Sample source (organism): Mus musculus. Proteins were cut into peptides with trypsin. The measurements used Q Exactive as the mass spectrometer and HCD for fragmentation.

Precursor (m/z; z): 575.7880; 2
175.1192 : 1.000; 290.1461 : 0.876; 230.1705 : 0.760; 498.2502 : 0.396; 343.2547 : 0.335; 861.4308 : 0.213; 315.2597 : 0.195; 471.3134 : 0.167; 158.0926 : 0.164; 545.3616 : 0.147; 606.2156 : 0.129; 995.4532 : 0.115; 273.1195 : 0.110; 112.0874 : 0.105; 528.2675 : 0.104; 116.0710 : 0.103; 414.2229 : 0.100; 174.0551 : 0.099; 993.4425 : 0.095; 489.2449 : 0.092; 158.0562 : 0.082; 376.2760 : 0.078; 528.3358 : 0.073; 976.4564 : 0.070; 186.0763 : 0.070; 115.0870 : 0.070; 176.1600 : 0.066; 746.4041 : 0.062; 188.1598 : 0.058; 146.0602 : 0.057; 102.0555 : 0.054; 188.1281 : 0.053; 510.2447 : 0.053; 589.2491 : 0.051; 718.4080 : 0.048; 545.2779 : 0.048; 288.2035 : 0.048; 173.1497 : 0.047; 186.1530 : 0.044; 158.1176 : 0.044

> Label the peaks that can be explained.
175.1192 y1 +R, 290.1461 y2 +D, 343.2547 b1 +(tmt)-L, 471.3134 b2 +Q, 746.4041 b4 +M(ox)Q, 861.4308 b5 +D, 976.4564 b6 +D, 158.0926 y1-NH3, 273.1195 y2-NH3, 315.2597 a1, 718.4080 a4, 112.0874 immonium R-NH3, 230.1705 tag ion

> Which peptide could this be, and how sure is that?
1. (tmt)-LQM(ox)QDDR (high)

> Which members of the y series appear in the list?
y1 and y2.

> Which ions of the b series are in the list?
b1, b2, b4, b5 and b6.

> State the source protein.
Ras association domain-containing protein 4 (Rassf4, Q8CB96), residues 69 to 75.